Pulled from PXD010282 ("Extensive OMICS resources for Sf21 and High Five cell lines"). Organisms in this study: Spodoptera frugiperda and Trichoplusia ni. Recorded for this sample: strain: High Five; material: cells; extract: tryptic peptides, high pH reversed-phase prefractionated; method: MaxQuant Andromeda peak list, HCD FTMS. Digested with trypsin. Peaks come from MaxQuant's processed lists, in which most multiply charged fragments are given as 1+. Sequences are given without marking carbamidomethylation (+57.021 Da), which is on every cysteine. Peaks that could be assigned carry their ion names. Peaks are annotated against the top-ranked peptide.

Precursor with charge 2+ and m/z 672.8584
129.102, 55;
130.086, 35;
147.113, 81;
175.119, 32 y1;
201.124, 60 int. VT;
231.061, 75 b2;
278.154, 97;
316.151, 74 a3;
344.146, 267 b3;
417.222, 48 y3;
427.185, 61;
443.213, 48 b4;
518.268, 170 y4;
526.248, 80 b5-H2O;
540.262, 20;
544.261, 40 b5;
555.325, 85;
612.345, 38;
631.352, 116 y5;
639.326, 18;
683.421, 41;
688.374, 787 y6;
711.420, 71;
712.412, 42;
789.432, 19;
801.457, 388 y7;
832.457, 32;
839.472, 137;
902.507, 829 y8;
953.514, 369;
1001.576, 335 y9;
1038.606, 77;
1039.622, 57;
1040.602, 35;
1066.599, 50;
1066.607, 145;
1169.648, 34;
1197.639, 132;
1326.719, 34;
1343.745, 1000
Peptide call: DDIVTLGITNQR
Confidence: 99%
Modified residues: none
Formula: C56H97N17O21
Monoisotopic mass: 1343.7045 Da
Bonds covered: 9 of 11
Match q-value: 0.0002
Protein: glycerol kinase (LOC113505207, A0A7E5WS31)
Residues: 123-134